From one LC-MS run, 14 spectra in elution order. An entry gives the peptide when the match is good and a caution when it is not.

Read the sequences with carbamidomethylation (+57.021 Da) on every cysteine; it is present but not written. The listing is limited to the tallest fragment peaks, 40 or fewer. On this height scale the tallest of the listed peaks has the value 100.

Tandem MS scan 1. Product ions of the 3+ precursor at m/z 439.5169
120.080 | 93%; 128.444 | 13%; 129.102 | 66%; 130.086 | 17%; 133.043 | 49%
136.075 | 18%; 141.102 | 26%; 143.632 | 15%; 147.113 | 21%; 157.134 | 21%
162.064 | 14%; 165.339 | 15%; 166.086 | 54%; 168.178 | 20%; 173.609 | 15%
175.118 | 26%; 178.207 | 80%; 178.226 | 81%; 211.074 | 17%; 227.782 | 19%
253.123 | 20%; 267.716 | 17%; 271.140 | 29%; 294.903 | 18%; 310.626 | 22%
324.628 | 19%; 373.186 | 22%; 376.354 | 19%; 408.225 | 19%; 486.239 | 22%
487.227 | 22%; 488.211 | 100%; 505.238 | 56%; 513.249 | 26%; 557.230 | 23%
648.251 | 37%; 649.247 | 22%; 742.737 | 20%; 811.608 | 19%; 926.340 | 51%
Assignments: 166.086: y1; 408.225: y2; 373.186: b3; 488.211: b4; 648.251: b5; 324.628: b5 2+; 926.340: y6-H2O; 120.080: Imm-F; 133.043: Imm-C(cam)
Assignment: SREDCCTK(+114.04)F
ID confidence: 99%
Other contenders: none found
Formula: C51H81N17O20S2

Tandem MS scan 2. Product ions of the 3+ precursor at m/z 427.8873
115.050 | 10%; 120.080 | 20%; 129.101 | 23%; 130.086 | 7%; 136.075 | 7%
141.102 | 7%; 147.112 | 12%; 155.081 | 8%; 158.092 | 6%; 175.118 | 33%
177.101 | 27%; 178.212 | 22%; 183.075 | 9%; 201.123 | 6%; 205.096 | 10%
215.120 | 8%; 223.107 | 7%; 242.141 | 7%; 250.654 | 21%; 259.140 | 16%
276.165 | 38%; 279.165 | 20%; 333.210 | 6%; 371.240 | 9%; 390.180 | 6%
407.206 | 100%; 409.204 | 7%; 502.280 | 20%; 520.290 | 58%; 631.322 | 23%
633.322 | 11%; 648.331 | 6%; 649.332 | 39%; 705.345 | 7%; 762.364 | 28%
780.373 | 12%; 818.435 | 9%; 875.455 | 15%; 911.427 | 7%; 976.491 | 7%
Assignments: 175.118: y1; 276.165: y2; 407.206: y3; 520.290: y4; 649.332: y5; 780.373: y6; 371.240: b2; 502.280: b3; 633.322: b4; 762.364: b5; 875.455: b6; 158.092: y1-NH3; 259.140: y2-NH3; 390.180: y3-NH3; 631.322: y5-H2O
Assignment: KK(+114.04)MMEIMTR
ID confidence: 95%
Other contenders: K(+114.04)KMMEIMTR (confidence 5%)
Formula: C52H96N16O15S3

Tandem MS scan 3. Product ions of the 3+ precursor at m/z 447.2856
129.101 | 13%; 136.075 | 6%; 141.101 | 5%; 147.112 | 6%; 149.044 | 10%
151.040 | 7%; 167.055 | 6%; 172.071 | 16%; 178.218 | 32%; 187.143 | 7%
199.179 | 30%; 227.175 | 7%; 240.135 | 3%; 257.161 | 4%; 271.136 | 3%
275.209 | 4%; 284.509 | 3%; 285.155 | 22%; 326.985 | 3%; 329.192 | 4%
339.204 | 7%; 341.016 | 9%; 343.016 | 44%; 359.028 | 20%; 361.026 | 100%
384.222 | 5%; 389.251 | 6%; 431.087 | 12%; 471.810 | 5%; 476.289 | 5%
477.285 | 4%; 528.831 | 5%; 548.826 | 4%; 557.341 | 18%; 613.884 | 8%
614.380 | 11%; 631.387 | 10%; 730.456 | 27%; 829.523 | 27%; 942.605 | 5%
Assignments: 147.112: y1; 275.209: y2; 389.251: y3; 631.387: y4; 730.456: y5; 829.523: y6; 942.605: y7; 471.810: y7 2+; 528.831: y8 2+; 557.341: y9 2+; 613.884: y10 2+; 227.175: b2; 129.101: y1-H2O; 548.826: y9-NH3 2+; 199.179: a2; 285.155: internal-LGN; 384.222: internal-GNLV; 614.380: y10 2+ 13C
Assignment: LLGNLVVK(+114.04)NKK
ID confidence: 95%
Other contenders: LLGNLVVKNK(+114.04)K (confidence 5%)
Formula: C60H110N18O16

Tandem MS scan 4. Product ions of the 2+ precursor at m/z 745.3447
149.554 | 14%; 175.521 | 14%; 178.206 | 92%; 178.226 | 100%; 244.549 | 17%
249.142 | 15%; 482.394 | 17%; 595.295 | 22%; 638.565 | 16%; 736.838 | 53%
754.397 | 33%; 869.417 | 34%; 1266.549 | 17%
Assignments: 754.397: y5; 869.417: y6; 736.838: precursor-NH3 2+
Assignment: WDTAFDHEK(+114.04)AR
ID confidence: 60%
Other contenders: other (confidence 40%)

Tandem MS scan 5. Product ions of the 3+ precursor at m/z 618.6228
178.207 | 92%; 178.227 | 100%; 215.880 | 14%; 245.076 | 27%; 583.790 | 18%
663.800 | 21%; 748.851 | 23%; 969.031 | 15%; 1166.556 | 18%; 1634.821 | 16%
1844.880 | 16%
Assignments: 1166.556: y8; 583.790: y8 2+; 663.800: y9 2+; 748.851: y11 2+; 245.076: b2
Assignment: DELGICPCK(+114.04)HAFHR
ID confidence: 90%
Other contenders: none found
Formula: C78H120N26O23S2

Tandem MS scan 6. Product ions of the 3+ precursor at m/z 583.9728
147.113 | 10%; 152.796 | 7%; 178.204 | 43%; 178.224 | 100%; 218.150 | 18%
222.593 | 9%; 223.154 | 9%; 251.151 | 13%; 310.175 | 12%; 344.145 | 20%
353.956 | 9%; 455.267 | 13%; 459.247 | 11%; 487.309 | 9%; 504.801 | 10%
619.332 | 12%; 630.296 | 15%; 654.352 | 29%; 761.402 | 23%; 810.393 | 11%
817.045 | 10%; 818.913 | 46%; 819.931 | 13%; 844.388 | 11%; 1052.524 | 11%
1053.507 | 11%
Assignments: 147.113: y1; 218.150: y2; 654.352: y11 2+; 761.402: y13 2+; 818.913: y14 2+; 344.145: b3; 810.393: y14-NH3 2+
Assignment: IDDVAALDKK(+114.04)GYEAK
ID confidence: 55%
Other contenders: IDDVAALDK(+114.04)KGYEAK (confidence 45%)

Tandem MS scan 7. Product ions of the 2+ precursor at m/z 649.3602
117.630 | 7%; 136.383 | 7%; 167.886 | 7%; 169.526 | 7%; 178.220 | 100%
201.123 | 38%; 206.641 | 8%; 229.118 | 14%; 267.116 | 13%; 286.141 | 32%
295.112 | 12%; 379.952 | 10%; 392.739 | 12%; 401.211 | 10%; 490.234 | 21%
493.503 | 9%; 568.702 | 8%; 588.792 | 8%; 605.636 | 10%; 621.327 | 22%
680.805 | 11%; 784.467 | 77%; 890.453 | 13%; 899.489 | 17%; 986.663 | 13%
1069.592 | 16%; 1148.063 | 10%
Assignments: 784.467: y6; 392.739: y6 2+; 899.489: y7; 1069.592: y9; 229.118: b2; 286.141: b3; 201.123: a2
Assignment: DLGLDPGK(+114.04)QIK
ID confidence: 65%
Other contenders: DLGLDPGKQIK(+114.04) (confidence 25%)

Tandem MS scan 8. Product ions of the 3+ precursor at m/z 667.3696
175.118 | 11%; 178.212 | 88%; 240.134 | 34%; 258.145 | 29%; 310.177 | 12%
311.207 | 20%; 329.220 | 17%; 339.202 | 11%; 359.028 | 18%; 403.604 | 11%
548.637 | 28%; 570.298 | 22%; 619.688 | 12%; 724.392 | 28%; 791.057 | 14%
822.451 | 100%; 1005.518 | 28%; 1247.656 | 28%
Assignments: 310.177: y2; 570.298: y4; 1005.518: y9; 1247.656: y10; 724.392: y12 2+; 822.451: y14 2+; 258.145: b3; 240.134: b3-H2O; 339.202: b4-H2O
Assignment: LGSVPVTVK(+114.04)GAVHAPYYK
ID confidence: 90%
Other contenders: none found
Formula: C93H146N24O25

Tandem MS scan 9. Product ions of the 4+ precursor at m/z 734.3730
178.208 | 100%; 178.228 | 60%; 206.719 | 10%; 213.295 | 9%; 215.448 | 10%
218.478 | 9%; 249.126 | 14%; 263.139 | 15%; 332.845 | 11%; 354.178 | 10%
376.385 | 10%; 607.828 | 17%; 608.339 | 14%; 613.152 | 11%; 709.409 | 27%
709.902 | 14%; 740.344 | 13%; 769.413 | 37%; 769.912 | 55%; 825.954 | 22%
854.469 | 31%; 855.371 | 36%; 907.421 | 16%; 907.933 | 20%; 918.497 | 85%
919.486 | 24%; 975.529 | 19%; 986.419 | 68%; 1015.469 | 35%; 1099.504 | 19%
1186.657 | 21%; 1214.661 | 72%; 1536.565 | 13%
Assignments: 740.344: y6; 855.371: y7; 986.419: y8; 1099.504: y9; 1214.661: b9; 607.828: b9 2+; 769.413: b12 2+; 825.954: b13 2+; 854.469: b14 2+; 918.497: b15 2+; 249.126: internal-TF; 769.912: b12 2+ 13C
Assignment: RIYK(+114.04)TTTHVPPELGQIMDSETFEK
ID confidence: 90%
Other contenders: none found
Formula: C129H204N34O42S

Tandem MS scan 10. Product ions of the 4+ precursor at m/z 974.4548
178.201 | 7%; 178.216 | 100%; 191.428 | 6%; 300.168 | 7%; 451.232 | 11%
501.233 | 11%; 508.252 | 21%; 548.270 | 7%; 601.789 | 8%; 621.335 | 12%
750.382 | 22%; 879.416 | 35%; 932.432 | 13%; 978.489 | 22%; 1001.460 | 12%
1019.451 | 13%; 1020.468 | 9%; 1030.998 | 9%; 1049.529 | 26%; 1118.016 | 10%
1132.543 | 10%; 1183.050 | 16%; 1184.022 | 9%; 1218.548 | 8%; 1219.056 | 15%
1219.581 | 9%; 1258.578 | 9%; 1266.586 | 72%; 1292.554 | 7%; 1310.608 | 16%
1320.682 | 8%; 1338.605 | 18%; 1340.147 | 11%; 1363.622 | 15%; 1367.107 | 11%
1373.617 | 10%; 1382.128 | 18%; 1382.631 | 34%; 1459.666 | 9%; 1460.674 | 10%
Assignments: 451.232: y3; 508.252: y4; 621.335: y5; 750.382: y6; 879.416: y7; 978.489: y8; 1049.529: y9; 1320.682: y12; 1030.998: y18 2+; 1118.016: y20 2+; 1266.586: y23 2+; 1338.605: y25 2+; 1382.128: y26 2+; 300.168: b2; 932.432: b8; 1019.451: b9; 1132.543: b10; 1219.581: b11; 1363.622: b13; 1460.674: b14; 1367.107: b26 2+; 1373.617: y26-NH3 2+; 1001.460: b9-H2O; 501.233: b9-H2O 2+; 601.789: b11-NH3 2+; 1258.578: b12-H2O; 1382.631: y26 2+ 13C
Assignment: GK(+114.04)TTEETASISGSPAESSCQVEHSSALAVEELGFER
ID confidence: 99%
Other contenders: none found
Formula: C160H256N46O65S

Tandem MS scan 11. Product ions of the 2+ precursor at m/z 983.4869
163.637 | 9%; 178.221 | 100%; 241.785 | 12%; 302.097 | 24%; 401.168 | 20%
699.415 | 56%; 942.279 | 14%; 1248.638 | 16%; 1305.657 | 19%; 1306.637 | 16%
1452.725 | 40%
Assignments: 699.415: y5; 1248.638: y9; 1305.657: y10; 1452.725: y11; 302.097: b3; 401.168: b4
Assignment: GDEVIFGEFSWPK(+114.04)NVK
ID confidence: 85%
Other contenders: other (confidence 15%)
Formula: C91H132N22O27

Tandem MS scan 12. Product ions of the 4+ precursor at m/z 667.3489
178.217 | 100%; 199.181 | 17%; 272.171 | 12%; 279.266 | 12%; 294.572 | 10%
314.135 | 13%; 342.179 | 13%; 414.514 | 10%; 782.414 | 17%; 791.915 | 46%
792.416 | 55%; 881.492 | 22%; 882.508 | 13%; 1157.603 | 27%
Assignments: 782.414: y6; 881.492: y7; 791.915: y13 2+; 342.179: b3; 314.135: internal-PES; 792.416: y13 2+ 13C
Assignment: VNQVK(+114.04)CQLPESIFQVDELLHR
ID confidence: 60%
Other contenders: other (confidence 40%)

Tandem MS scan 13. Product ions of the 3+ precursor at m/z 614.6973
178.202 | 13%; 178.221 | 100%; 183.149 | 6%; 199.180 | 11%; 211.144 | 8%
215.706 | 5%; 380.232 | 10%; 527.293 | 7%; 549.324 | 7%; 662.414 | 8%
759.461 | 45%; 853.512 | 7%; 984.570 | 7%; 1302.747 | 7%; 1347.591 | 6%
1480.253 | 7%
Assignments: 549.324: y5; 662.414: y6; 759.461: y7; 380.232: y7 2+; 1302.747: y12; 853.512: b7; 984.570: b8; 199.180: a2; 183.149: internal-PL-CO; 211.144: internal-PL
Assignment: LLAK(+114.04)ALEMVPLLTSTK
ID confidence: 90%
Other contenders: none found
Formula: C83H148N20O24S

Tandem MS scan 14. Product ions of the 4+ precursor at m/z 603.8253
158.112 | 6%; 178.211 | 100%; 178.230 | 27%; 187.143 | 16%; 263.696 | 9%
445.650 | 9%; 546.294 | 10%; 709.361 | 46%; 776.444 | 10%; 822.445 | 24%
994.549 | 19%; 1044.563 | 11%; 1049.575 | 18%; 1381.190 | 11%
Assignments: 546.294: y3; 709.361: y4; 822.445: y5; 1049.575: y7; 1044.563: b9-H2O
Assignment: QIKPYTLMSMVANLLYEK(+114.04)R
ID confidence: 60%
Other contenders: other (confidence 40%)

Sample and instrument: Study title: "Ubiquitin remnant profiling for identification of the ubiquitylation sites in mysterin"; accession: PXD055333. Sample source (organism): Homo sapiens. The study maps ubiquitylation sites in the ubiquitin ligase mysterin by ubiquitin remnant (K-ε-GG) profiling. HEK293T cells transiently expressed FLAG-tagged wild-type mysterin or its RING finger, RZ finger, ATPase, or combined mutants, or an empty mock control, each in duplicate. The sample: strain: HEK293T; material: cells; genotype: mysterin RING finger mutant (H4014N) overexpression; extract: K-ε-GG ubiquitin remnant peptide enrichment. The enzyme used for digestion was trypsin. The instrument was Orbitrap Fusion Lumos, and the fragmentation method was HCD.